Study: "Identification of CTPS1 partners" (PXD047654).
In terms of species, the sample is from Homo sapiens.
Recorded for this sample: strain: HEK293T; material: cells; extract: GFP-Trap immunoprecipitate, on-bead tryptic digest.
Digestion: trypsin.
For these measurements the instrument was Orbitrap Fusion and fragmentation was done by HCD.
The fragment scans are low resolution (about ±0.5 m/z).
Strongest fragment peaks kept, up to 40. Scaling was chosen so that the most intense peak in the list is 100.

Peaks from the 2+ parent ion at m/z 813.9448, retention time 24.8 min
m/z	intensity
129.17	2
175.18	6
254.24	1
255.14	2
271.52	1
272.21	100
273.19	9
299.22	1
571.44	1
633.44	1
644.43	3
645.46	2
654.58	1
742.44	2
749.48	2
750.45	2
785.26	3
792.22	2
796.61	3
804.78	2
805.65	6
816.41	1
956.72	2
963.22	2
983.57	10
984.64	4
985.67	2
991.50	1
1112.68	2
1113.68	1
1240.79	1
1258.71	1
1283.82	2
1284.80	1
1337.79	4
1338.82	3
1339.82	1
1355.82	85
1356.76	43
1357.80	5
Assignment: AARELLTLDEKDPR
Match confidence: 99%
Monoisotopic mass: 1625.8737 Da
Bonds covered: 6 of 13
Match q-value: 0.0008
Protein match: Small ribosomal subunit protein uS4 (RPS9, P46781)
Protein's organism: Homo sapiens
Annotated peaks:
* 175.18 = y1
* 272.21 = y2
* 644.43 = y5
* 299.22 = b3
* 983.57 = b9
* 1112.68 = b10
* 1240.79 = b11
* 1355.82 = b12
* 254.24 = y2-H2O
* 255.14 = y2-NH3
* 742.44 = y6-NH3
* 1337.79 = b12-H2O
* 645.46 = y5 iso1
* 984.64 = b9 iso1
* 1113.68 = b10 iso1
* 1356.76 = b12 iso1